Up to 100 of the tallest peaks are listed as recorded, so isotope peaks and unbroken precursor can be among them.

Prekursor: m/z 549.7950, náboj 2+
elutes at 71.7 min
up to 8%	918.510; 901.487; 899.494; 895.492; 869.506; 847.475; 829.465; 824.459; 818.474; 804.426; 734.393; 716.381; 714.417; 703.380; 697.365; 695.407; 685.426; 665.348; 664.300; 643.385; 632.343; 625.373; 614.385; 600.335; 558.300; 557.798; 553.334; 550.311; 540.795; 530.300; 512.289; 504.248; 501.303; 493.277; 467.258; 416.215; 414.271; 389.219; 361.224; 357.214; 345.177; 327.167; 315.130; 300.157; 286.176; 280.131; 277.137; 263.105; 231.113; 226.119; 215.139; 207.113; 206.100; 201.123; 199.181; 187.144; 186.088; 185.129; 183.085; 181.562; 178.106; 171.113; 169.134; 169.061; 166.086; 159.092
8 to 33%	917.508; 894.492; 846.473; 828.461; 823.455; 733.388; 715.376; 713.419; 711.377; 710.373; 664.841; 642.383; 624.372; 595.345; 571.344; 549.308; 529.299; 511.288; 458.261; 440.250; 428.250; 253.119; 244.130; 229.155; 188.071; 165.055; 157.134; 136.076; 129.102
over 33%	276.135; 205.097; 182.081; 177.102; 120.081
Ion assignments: {"177.102": "a2", "205.097": "b2", "182.081": "y1", "276.135": "b3", "120.081": "Imm-F", "710.373": "y6", "253.119": "y2", "136.076": "Imm-Y", "733.388": "b7", "823.455": "y7", "458.261": "int. IDKT", "894.492": "y8", "244.130": "int. DK", "715.376": "b7-H2O", "828.461": "b8-H2O", "157.134": "int. AI-CO", "711.377": "y6 isotope", "917.508": "b9", "846.473": "b8", "428.250": "int. AIDK", "595.345": "y5", "185.129": "int. AI", "824.459": "y7 isotope", "357.214": "int. IDK", "206.100": "b2 isotope", "215.139": "int. TI", "178.106": "a2 isotope", "734.393": "b7 isotope", "895.492": "y8 isotope", "345.177": "int. DKT", "632.343": "b6", "414.271": "int. KTIA", "286.176": "int. TIA", "361.224": "a4", "389.219": "b4", "899.494": "b9-H2O", "277.137": "b3 isotope", "183.085": "y1 isotope", "716.381": "b7-H2O isotope", "918.510": "b9 isotope", "504.248": "b5", "300.157": "int. AID", "327.167": "int. DKT-H2O", "540.795": "precursor-H2O++", "847.475": "b8 isotope", "187.144": "int. TI-CO", "829.465": "b8-H2O isotope", "818.474": "a8"}
Sequences that fit:
  GFAIDKTIAY [confident, 99%]
Modifications: none | Calculated monoisotopic mass: 1097.5757 Da | Precursor error: -0.2 ppm | Matched intensity: 66% | Protein match: Sarcosine dehydrogenase, mitochondrial (SARDH, Q9UL12) | Protein positions: 858-867 | Species: Homo sapiens | Neutral mass: 1097.575 Da

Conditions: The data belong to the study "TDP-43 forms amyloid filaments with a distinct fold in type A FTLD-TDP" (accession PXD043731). The analysed material came from Homo sapiens. Proteolysis was carried out with chymotrypsin. These are HCD spectra acquired on Orbitrap Eclipse.